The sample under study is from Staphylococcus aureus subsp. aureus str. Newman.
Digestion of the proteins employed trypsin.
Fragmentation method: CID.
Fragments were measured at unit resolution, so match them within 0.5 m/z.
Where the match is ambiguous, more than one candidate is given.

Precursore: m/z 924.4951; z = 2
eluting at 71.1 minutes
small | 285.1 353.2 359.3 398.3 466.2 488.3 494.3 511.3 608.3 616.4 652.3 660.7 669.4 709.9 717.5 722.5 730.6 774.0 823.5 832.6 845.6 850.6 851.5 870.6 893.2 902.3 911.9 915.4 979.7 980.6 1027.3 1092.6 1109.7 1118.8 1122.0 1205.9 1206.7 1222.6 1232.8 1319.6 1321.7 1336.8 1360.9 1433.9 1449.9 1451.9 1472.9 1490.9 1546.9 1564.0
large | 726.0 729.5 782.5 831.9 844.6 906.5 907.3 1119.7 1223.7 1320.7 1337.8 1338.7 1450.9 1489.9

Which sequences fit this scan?
GQVLINNEK[Label:13C(6)15N(2)]DLQEGFK[Label:13C(6)15N(2)] (99%)

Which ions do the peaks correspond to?
359.3 y3+ +GFK[Label:13C(6)15N(2)], 488.3 y4+ +E, 616.4 y5+ +Q, 729.5 y6+ +L, 844.6 y7+ +D, 980.6 y8+ +K[Label:13C(6)15N(2)], 1109.7 y9+ +E, 1223.7 y10+ +N, 1337.8 y11+ +N, 669.4 y11++, 1450.9 y12+ +I, 726.0 y12++, 1564.0 y13+ +L, 782.5 y13++, 831.9 y14++ +V, 285.1 b3+ +GQV, 398.3 b4+ +L, 511.3 b5+ +I, 1119.7 b10+, 1232.8 b11+ +L, 1360.9 b12+ +Q, 1489.9 b13+ +E, 1546.9 b14+ +G, 1092.6 y9-NH3+, 1206.7 y10-NH3+, 1320.7 y11-NH3+, 608.3 b6-NH3+, 722.5 b7-NH3+, 850.6 b8-H2O+, 851.5 b8-NH3+, 1472.9 b13-NH3+, 915.4 p-H2O++, 730.6 y6+ isotope, 845.6 y7+ isotope, 1321.7 y11-NH3+ isotope, 1338.7 y11+ isotope, 1451.9 y12+ isotope, 1490.9 b13+ isotope

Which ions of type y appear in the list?
y3, y4, y5, y6, y7, y8, y9, y10, y11, y12, y13 and y14.

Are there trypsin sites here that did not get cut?
There are none.